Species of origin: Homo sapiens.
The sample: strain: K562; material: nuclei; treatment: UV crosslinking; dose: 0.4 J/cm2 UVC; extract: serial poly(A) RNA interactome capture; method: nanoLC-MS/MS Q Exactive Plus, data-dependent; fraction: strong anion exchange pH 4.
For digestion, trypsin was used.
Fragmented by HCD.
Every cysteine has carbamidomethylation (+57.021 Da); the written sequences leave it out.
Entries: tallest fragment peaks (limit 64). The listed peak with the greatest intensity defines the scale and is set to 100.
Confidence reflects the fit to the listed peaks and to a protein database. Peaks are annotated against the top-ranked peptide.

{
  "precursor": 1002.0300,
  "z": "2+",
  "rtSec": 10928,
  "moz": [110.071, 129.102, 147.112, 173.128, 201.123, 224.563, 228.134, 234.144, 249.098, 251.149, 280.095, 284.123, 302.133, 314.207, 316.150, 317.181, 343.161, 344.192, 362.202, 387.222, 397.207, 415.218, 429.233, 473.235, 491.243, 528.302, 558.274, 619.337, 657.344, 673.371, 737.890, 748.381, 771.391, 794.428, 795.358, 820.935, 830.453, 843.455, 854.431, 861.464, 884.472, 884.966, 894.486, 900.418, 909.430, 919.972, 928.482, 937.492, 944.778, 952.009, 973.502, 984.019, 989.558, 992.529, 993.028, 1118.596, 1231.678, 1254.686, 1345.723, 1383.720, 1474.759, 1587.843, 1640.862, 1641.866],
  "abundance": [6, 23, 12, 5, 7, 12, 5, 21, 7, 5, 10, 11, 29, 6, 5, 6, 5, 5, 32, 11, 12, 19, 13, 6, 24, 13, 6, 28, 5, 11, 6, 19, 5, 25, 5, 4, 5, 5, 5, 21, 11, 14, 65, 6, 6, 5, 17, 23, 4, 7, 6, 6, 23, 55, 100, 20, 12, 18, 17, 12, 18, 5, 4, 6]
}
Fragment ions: y1 +K = 147.112; y2 +S = 234.144; y3 +Q = 362.202; y4 +E = 491.243; y5 +K = 619.337; y6 +E = 748.381; y7 +I = 861.464; y8 +K = 989.558; y9 +E = 1118.596; y10 +L = 1231.678; y11 +N = 1345.723; y11(2+) = 673.371; y12 +E = 1474.759; y12(2+) = 737.890; y13 +L = 1587.843; y13(2+) = 794.428; y15(2+) +SL = 894.486; y16(2+) +D = 952.009; b3 +VDS = 302.133; b4 +L = 415.218; b5 +L = 528.302; b6 +E = 657.344; b7 +N = 771.391; b8 +L = 884.472; b11 +EKI = 1254.686; b12 +E = 1383.720; b14 +KE = 1640.862; b14(2+) = 820.935; b15(2+) +Q = 884.966; b16(2+) +S = 928.482; y1-18 = 129.102; y3-18 = 344.192; y4-18 = 473.235; y7-18 = 843.455; b3-18 = 284.123; b4-18 = 397.207; b16-17(2+) = 919.972; a4 = 387.222; p-18(2+) = 992.529; p-17(2+) = 993.028; internal-SL-28 = 173.128; internal-SL = 201.123; internal-NL = 228.134; internal-SLL = 314.207; internal-DSL = 316.150; internal-DSLL = 429.233; b14 M+1 = 1641.866
Suggested sequence: VDSLLENLEKIEKEQSK selected as M+1 - good
Matched intensity: 87%
Bond coverage: 16 of 16
Order taken from the database: none